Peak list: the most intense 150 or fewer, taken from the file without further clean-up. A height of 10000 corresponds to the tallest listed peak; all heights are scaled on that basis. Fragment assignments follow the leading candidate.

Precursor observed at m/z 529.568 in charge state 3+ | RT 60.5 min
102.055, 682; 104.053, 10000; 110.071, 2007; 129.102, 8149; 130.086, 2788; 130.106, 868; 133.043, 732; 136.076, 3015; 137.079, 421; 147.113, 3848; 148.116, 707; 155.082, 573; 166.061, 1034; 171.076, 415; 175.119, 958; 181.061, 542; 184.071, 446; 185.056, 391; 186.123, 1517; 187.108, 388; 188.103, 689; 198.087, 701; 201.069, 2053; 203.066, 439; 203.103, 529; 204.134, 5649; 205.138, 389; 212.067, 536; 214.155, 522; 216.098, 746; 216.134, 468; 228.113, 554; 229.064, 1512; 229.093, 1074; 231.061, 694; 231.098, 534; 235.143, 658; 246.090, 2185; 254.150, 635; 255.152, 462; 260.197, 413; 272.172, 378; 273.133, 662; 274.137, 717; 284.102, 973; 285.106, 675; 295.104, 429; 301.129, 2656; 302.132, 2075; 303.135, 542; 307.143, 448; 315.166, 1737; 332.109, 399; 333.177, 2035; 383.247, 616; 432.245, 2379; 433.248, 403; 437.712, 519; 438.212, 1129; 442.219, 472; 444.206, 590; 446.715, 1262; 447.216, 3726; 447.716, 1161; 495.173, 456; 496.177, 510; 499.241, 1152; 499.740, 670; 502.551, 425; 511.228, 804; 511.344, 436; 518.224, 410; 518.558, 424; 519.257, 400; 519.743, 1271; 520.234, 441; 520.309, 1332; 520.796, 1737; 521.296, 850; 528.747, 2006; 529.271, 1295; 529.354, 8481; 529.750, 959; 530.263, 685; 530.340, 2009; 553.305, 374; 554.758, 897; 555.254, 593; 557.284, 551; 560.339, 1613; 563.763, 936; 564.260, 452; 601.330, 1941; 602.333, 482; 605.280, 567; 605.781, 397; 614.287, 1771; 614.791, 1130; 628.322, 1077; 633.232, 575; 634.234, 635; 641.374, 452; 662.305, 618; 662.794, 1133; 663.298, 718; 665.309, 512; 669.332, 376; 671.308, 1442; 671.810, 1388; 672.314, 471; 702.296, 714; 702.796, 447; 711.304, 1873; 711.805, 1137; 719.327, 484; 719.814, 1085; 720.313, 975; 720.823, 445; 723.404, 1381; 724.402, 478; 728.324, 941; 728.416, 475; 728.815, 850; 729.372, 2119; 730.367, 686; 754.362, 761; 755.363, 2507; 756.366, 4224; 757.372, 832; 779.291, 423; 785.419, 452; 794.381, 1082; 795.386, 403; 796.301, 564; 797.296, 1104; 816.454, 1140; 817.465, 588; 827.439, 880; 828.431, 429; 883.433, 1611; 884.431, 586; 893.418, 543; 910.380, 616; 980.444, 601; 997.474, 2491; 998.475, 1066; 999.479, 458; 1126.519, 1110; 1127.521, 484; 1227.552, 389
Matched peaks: 147.113 y1 +K, 204.134 y2 +G, 333.177 y3 +E, 432.245 y4 +V, 560.339 y5 +K, 723.404 y6 +Y, 883.433 y7 +C[Carbamidomethyl], 442.219 y7^2, 997.474 y8 +N, 499.241 y8^2, 1126.519 y9 +E, 563.763 y9^2, 614.287 y10^2 +T, 671.308 y11^2 +N, 728.324 y12^2 +N, 246.090 b2 +MN, 129.102 y1-18, 130.086 y1-17, 186.123 y2-18, 187.108 y2-17, 315.166 y3-18, 980.444 y8-17, 554.758 y9-18^2, 605.280 y10-18^2, 662.305 y11-18^2, 662.794 y11-17^2, 719.327 y12-18^2, 719.814 y12-17^2, 229.064 b2-17, 188.103 int. NT-28, 198.087 int. NT-18, 203.103 int. TE-28, 216.098 int. NT, 229.093 int. NN, 231.098 int. TE, 102.055 imm. E, 104.053 imm. M, 133.043 imm. C(cam), 136.076 imm. Y, 130.106 y1-18 isotope, 137.079 imm. Y isotope, 148.116 y1 isotope, 205.138 y2 isotope, 433.248 y4 isotope, 499.740 y8^2 isotope, 564.260 y9^2 isotope, 605.781 y10-18^2 isotope, 614.791 y10^2 isotope, 663.298 y11-17^2 isotope, 671.810 y11^2 isotope, 672.314 y11^2 2nd isotope, 720.313 y12-17^2 isotope, 724.402 y6 isotope, 884.431 y7 isotope, 998.475 y8 isotope, 999.479 y8 2nd isotope, 1127.521 y9 isotope
Peptide candidates:
1) MNNTENC[Carbamidomethyl]YKVEGK	0.99
Calculated mass: 1585.6865 Da; Explained intensity: 48%; Bond coverage: 12 of 12; Protein match: Gamma-tubulin complex component 3 (TUBGCP3, Q96CW5); Stretches of unproven order: none

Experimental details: Species sampled: Homo sapiens. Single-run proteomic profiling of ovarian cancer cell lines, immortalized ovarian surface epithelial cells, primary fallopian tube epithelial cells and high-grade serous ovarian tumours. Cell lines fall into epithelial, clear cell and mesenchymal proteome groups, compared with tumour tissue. Recorded for this sample: material: cell line; strain: PEO1. The protein sample was treated with trypsin for digestion. Fragmented by HCD.